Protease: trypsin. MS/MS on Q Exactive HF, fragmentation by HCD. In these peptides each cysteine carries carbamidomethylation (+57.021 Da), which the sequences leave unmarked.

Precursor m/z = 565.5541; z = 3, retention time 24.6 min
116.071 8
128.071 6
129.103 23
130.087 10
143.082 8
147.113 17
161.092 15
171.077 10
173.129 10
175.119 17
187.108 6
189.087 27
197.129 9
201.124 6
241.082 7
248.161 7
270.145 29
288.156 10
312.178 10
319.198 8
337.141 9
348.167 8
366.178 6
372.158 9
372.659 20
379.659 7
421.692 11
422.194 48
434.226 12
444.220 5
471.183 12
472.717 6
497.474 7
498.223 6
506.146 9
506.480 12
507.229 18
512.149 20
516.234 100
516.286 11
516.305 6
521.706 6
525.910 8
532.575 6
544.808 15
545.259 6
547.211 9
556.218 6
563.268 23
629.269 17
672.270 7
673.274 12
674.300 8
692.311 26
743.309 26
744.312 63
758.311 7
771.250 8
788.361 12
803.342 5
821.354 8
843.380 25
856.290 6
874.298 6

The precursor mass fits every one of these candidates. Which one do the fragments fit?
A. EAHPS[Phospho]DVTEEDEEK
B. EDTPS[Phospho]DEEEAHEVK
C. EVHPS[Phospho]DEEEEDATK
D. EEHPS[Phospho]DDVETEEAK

It is C, EVHPS[Phospho]DEEEEDATK. Series b and y, matched ions: 1 for A, 1 for B, 9 for C and 1 for D.

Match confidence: confident
Peak annotations: 116.071 is y_2-NH3++, 129.103 is y_1-H2O, 130.087 is y_1-NH3, 147.113 is y_1, 201.124 is a_2, 248.161 is y_2, 319.198 is y_3, 348.167 is b_3-H2O, 366.178 is b_3, 434.226 is y_4, 545.259 is y_5-H2O, 563.268 is y_5, 674.300 is y_6-H2O, 692.311 is y_6, 803.342 is y_7-H2O, 821.354 is y_7, 856.290 is b_7-H2O, 874.298 is b_7